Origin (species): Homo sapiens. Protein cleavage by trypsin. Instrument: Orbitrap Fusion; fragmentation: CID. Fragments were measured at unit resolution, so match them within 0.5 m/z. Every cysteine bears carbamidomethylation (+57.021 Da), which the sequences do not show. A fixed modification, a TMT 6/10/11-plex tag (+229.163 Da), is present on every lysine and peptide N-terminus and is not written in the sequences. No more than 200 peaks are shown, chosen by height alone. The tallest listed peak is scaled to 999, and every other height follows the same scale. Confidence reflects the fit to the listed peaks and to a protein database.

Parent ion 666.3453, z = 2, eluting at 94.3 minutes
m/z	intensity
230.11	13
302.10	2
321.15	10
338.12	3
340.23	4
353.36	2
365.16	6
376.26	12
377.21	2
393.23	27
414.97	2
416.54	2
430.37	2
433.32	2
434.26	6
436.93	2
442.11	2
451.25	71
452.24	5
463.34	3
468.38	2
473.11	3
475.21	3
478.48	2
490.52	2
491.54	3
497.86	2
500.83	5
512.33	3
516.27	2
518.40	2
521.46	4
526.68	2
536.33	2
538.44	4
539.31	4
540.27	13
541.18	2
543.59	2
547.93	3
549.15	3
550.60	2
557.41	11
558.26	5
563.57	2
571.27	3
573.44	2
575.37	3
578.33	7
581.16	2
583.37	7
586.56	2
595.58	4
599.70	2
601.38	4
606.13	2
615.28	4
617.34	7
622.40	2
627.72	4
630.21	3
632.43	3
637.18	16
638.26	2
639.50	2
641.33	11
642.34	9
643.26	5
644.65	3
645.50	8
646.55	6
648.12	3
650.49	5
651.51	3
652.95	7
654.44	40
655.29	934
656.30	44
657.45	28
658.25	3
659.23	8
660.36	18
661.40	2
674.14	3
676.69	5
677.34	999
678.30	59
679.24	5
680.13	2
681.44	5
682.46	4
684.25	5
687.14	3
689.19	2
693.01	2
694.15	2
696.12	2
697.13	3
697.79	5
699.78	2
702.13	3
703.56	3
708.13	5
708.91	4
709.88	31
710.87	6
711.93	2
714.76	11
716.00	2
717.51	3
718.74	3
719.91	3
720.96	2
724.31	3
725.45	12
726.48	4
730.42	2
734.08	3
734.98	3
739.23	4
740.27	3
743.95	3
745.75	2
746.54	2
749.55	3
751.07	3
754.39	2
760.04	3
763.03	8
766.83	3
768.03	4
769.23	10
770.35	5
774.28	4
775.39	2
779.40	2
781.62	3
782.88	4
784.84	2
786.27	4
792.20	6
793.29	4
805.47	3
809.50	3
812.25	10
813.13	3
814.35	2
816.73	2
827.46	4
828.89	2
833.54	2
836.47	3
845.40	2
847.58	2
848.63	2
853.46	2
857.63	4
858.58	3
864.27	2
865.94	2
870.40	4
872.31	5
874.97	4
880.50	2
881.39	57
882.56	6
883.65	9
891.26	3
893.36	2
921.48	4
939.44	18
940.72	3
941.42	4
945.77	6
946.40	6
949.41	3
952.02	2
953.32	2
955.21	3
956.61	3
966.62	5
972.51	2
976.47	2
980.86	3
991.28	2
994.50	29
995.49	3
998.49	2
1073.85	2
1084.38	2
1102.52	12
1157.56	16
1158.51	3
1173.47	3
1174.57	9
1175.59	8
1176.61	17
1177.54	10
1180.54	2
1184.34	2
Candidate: YFDPELYR (confident)
Mods: only the fixed ones
Calculated mass: 1330.6760 Da
Protein match: Laminin subunit gamma-1 (LAMC1, P11047)
Residues: 352-359
Taxon: Homo sapiens
Precursor neutral mass: 1330.676 Da
Peptide ends: one end was not made by the enzyme
Order not shown by the fragments: F2-D3, P4-E5, Y7-R8
Explained peaks: {"677.34": "y5", "655.29": "b3", "451.25": "y3", "678.30": "y5 iso1", "881.39": "b5", "656.30": "b3 iso1", "994.50": "b6", "393.23": "b1", "882.56": "b5 iso1", "452.24": "y3 iso1", "995.49": "b6 iso1"}